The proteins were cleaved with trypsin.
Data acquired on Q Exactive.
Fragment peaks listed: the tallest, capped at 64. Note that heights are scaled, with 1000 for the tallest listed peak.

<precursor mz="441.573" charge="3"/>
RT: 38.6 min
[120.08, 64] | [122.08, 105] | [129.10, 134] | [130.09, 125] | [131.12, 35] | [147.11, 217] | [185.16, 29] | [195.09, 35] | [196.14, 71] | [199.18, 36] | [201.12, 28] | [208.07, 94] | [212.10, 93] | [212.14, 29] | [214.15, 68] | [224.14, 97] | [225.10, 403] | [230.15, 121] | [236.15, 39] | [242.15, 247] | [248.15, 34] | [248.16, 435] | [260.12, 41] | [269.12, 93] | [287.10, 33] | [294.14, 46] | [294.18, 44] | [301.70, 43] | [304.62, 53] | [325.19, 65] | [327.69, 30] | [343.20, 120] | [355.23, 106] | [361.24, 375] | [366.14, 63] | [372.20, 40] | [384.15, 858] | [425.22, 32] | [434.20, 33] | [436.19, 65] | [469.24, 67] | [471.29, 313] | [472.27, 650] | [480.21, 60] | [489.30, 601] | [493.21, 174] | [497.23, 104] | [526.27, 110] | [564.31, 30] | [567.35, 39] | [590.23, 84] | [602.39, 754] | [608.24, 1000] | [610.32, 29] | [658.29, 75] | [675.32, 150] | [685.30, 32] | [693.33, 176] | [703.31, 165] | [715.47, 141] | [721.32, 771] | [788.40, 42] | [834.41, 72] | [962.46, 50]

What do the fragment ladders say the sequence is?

Precursor m/z 441.573 at 3+ works out to 1321.697 Da neutral mass.

y series from the C-terminal end, starting value H2O + H+ (19.018):
y1 147.11: +128.09 = K
y2 248.16: +101.05 = T
y3 361.24: +113.08 = L/I
y4 489.30: +128.06 = Q
y5 602.39: +113.09 = L/I
y6 715.47: +113.08 = L/I
Whole peptide (MH+) minus the last y ion: 607.23 = a gap of unknown composition

Stepping through the b ions from the N-terminus, beginning from a proton (1.007):
b2 225.10: +224.09 = a gap that could be H + S
b4 436.19: +211.09 = a gap that could be N + P
b5 493.21: +57.02 = G
b6 608.24: +115.03 = D
b7 721.32: +113.08 = L/I
b8 834.41: +113.09 = L/I
b9 962.46: +128.05 = Q
Mass difference, last b ion to MH+ minus H2O: 342.23 = a gap of unknown composition

Partial sequence: [224.09 Da][211.09 Da]GDLLQLTK. L stands for leucine or isoleucine, which have the same mass.

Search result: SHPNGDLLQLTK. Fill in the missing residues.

- SH: calculated 224.091, observed 224.09
- PN: calculated 211.096, observed 211.09
The whole peptide comes to 1321.699 Da, against 1321.697 measured.

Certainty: 0.99
Fragment annotation: 129.10 -> y1-18, 130.09 -> y1-17, 147.11 -> y1, 212.10 -> int PN, 214.15 -> int LQ-28, 225.10 -> b2, 230.15 -> y2-18, 236.15 -> y4-18^2, 242.15 -> int LQ, 248.16 -> y2, 269.12 -> int PNG, 287.10 -> int NGD, 301.70 -> y5^2, 304.62 -> b6^2, 325.19 -> int QLT-18, 343.20 -> int QLT, 355.23 -> int LLQ, 361.24 -> y3, 384.15 -> int PNGD, 436.19 -> b4, 471.29 -> y4-18, 472.27 -> y4-17, 489.30 -> y4, 493.21 -> b5, 497.23 -> int PNGDL, 590.23 -> b6-18, 602.39 -> y5, 608.24 -> b6, 610.32 -> int PNGDLL, 693.33 -> a7, 703.31 -> b7-18, 715.47 -> y6, 721.32 -> b7, 834.41 -> b8, 962.46 -> b9